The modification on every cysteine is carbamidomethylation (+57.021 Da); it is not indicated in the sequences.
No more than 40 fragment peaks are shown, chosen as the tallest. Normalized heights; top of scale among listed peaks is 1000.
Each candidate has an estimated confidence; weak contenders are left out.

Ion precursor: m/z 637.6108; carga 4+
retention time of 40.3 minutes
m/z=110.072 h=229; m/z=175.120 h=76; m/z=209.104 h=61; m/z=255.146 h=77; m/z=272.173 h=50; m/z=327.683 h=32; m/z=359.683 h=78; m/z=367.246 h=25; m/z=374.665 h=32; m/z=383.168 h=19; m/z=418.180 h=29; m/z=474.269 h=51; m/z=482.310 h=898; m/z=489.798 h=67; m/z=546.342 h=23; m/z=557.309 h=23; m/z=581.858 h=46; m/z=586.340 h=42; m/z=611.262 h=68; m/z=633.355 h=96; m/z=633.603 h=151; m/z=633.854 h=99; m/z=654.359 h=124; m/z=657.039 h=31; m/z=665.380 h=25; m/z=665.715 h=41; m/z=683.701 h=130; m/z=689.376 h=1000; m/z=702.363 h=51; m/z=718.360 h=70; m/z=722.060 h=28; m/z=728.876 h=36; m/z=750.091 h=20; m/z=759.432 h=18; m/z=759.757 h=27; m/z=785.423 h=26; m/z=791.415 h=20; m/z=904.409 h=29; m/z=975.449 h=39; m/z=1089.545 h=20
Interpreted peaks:
175.12	y1 +R
272.17	y2 +P
482.31	y4 +PI
654.36	y6 +GD
327.68	y6 2+
791.42	y7 +H
474.27	y8 2+ +R
728.88	y12 2+
785.42	y13 2+ +I
489.80	b8 2+
546.34	b9 2+ +I
581.86	b10 2+ +A
586.34	b14 3+
689.38	b17 3+ +HGD
255.15	y2-NH3
367.25	y3-H2O
633.36	prec-NH3 4+
110.07	imm(H)
633.60	prec-NH3 4+ isotope
633.85	prec-NH3 4+ 2nd isotope
Potential peptides:
1. (pyro)-QRRKLIAEIAFQYRHGDPIPR	probable
Mods: cyclisation to pyroglutamate on the N-terminus
Molecular formula: C115H183N37O29
Explained intensity: 79%
Protein match: Tyrosine 3-monooxygenase (TH, P07101)
Protein positions: 232-252
Species: Homo sapiens
Order not shown by the fragments: Q1-E8, F11-Y13, G16-D17, P18-I19

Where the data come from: The sample was taken from Homo sapiens. Cleavage enzyme: trypsin. Fragmentation = HCD.